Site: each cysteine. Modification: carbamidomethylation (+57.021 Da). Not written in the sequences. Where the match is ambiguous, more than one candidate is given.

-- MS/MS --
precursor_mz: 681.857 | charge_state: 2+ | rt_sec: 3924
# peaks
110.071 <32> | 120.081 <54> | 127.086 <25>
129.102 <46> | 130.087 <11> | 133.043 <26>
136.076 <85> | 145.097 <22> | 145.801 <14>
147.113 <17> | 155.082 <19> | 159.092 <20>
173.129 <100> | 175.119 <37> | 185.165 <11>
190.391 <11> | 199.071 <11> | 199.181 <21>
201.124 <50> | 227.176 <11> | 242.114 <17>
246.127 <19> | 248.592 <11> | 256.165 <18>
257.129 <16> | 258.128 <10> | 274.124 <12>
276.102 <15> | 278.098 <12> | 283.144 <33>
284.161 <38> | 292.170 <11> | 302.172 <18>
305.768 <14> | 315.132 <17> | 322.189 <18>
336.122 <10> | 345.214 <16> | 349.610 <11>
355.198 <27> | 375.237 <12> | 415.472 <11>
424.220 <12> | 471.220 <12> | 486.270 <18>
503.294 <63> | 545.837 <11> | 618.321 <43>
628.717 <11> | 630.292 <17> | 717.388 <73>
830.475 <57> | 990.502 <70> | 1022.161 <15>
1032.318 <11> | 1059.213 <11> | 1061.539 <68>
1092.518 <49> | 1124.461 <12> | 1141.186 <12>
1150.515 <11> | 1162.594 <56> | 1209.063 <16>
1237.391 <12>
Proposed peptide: SLTACLVDQSLR [0.99]
PTMs: only the fixed ones
Elemental formula: C56H99N17O20S
Matched intensity: 48%
Protein match: Thy-1 membrane glycoprotein (THY1, P04216)
Neutral mass: 1361.699 Da
What each peak is:
a2	173.129
y6	717.388
y8	990.502
y9	1061.539
y4	503.294
y7	830.475
y10	1162.594
b2	201.124
y5	618.321
b3-H2O	284.161
y1	175.119
b4-H2O	355.198
imm C(cam)	133.043
internal CL-CO	246.127
y4-NH3	486.270
b3	302.172
internal CL	274.124
y3	375.237

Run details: Sample species: Homo sapiens. Experimental condition: clinical group: histologically normal; time: adult; material: frontal cortex; extract: basic reversed-phase peptide fractionation; method: basic reversed-phase fractionation, LTQ Orbitrap Elite; fraction: 20. Dissociation method: HCD.